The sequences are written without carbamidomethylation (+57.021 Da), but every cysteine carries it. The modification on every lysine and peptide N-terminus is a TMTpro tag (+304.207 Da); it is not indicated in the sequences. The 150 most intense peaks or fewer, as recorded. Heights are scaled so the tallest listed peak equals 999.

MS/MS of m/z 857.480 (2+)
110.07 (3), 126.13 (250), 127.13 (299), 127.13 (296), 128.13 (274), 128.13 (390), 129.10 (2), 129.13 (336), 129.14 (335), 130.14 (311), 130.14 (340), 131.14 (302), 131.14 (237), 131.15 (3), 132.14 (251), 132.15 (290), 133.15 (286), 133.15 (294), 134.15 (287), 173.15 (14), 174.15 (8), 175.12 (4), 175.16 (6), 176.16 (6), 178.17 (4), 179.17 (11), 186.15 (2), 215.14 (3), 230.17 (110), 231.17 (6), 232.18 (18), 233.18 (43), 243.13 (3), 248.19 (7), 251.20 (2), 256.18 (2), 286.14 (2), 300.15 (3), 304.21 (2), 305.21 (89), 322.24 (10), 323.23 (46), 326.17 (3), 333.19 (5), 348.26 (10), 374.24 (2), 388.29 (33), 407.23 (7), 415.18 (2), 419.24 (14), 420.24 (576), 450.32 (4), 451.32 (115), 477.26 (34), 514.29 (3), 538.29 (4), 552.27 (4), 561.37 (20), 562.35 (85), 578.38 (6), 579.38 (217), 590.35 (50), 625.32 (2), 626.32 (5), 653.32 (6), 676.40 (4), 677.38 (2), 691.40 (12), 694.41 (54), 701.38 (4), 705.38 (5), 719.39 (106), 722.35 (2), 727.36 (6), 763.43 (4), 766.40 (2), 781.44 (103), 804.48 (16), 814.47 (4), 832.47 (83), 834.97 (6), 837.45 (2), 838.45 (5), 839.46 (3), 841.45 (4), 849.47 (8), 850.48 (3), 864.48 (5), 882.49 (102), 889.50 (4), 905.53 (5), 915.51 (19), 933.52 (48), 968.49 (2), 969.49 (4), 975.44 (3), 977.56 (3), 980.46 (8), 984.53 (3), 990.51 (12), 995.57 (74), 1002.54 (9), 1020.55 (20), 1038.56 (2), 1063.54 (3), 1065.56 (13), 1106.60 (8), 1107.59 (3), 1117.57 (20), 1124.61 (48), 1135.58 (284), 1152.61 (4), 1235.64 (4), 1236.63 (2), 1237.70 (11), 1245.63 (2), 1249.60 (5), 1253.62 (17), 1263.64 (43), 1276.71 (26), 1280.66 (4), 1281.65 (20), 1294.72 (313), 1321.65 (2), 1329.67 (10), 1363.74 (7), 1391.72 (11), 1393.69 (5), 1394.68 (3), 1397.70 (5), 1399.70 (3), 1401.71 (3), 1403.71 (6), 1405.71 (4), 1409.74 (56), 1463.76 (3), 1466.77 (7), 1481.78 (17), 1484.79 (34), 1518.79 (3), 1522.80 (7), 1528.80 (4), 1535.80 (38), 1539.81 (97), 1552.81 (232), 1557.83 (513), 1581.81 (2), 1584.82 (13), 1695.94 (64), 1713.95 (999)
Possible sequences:
1) N[+0.9840]GIELTSDQK: very strong, 99%
Calculated mass: 1712.9442 Da
Matched intensity: 83%
Bond coverage: 9 of 9
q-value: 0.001
Observed mass: 1712.945 Da
Peak assignments: prec 1713.95; b1 420.24; tag reporter 128.13; tag reporter 130.14; tag reporter 129.13; tag reporter 129.14; y9 1294.72; tag reporter 130.14; tag reporter 131.14; tag reporter 127.13; tag reporter 127.13; tag reporter 133.15; tag reporter 132.15; tag reporter 134.15; tag reporter 133.15; b8 1135.58; tag reporter 128.13; tag reporter 132.14; tag reporter 126.13; tag reporter 131.14; y2 579.38; y1 451.32; b4 719.39; y4 781.44; y5 882.49; cleaved tag 305.21; a3 562.35; b5 832.47; y6 995.57; y3 694.41; b3 590.35; b6 933.52; y7 1124.61; b9 1263.64; b2 477.26; y9-H2O 1276.71; b8-H2O 1117.57; b7 1020.55; y2-H2O 561.37; b6-H2O 915.51; a5 804.48; a4 691.40; y8 1237.70; b7-H2O 1002.54; y7-H2O 1106.60; y5-H2O 864.48; a6 905.53; y3-H2O 676.40; a9 1235.64; y4-H2O 763.43; b4-H2O 701.38; b5-H2O 814.47; int(GIE) 300.15; y6-H2O 977.56; int(IE) 243.13; int(LT) 215.14; a8 1107.59; tag reporter 131.15; b9-H2O 1245.63; y3-NH3 677.38

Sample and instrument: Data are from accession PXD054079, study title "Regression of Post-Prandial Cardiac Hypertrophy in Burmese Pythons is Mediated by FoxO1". The sample analysed here came from Python bivittatus. The sample: material: heart ventricle tissue; mixed: pooled feeding timepoints (TMT multiplex). The protein sample was treated with trypsin for digestion. These spectra were measured on Q Exactive HF-X. Fragments with a clear isotope pattern were recalculated as singly charged ions.